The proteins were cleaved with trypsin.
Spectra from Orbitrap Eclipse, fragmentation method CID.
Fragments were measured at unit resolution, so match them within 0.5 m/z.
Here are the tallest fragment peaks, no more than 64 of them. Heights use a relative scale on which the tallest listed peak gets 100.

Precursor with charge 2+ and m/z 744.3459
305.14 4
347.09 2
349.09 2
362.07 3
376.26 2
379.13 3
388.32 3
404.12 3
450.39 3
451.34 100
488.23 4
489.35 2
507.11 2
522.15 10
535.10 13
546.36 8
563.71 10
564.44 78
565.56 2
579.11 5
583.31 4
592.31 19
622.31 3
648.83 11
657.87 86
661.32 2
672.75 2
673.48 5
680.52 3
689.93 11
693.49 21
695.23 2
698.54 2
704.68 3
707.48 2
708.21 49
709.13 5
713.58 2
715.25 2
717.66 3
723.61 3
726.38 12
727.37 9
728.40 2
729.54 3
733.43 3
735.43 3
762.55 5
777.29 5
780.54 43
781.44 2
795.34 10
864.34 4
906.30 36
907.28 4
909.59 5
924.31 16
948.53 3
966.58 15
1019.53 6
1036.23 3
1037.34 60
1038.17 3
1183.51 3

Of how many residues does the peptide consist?
It has 10 residues.

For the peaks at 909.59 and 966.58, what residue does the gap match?
The observed gap, 56.99, agrees with the residue mass of glycine (G), 57.02.

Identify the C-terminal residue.
Lysine [K].

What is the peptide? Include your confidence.
* (+42.01)-MMGC(+57.02)GESELK(+304.21) (confidence 0.99)

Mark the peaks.
mz,ion
305.14,b2
362.07,b3
451.34,y1
522.15,b4
546.36,y2-18
563.71,y7^2
564.44,y2
565.56,y2 M+1
579.11,b5
592.31,y8^2
648.83,y9-18^2
657.87,y9^2
693.49,y3
708.21,b6
709.13,b6 M+1
735.43,precursor-18^2
762.55,y4-18
777.29,b7-18
780.54,y4
781.44,y4 M+1
795.34,b7
906.30,b8-18
907.28,b8-18 M+1
909.59,y5
924.31,b8
948.53,y6-18
966.58,y6
1037.34,b9
1038.17,b9 M+1

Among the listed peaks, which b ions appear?
b2, b3, b4, b5, b6, b7, b8 and b9.

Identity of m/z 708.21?
Identity of m/z 708.21: b6 - the first 6 residues (MMGCGE), charge 1+.

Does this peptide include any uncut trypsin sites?
Count: 0.